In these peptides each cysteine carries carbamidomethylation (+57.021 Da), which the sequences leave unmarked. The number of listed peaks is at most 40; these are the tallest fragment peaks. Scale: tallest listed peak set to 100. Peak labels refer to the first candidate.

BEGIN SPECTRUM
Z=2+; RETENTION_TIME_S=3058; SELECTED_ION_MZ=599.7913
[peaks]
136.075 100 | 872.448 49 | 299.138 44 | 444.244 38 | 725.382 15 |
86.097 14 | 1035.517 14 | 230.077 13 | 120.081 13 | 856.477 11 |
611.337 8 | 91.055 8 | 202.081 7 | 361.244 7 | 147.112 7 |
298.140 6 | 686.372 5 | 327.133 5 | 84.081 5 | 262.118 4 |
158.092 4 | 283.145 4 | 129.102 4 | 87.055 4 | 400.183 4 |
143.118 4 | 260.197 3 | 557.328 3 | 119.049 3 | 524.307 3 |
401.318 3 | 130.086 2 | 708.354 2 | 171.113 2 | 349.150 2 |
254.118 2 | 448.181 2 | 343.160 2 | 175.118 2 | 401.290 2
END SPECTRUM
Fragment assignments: y1 = 147.112; y2 = 260.197; y3 = 361.244; y4 = 524.307; y5 = 611.337; y6 = 725.382; y7 = 872.448; y8 = 1035.517; b2 = 327.133; y1-18 = 129.102; y1-17 = 130.086; y6-17 = 708.354; a2 = 299.138; int(NS) = 202.081; int(FN) = 262.118; int(FNS) = 349.150; Imm-K-17 = 84.081; Imm-L/I = 86.097; Imm-N = 87.055; Imm-F = 120.081; Imm-Y = 136.075
Peptide candidates: {"YYFNSYTLK": 0.99}
Mods: none | Elemental formula: C59H79N11O16 | Error: -2.1 ppm | Bonds covered: 8 of 8 | Protein match: ATP synthase F0 subunit 8 (c6091_g2_i1, A0A146MGC6) | Residues: 17-25 | Organism: Schistosoma mansoni | Residues whose order the peaks leave open: none

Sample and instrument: Origin (species): Schistosoma mansoni. Conditions of this sample: material: esophageal fragment of adult worm; time: adult, 45 days after mouse infection. The peptides result from digestion with trypsin. Data acquired on Q Exactive HF.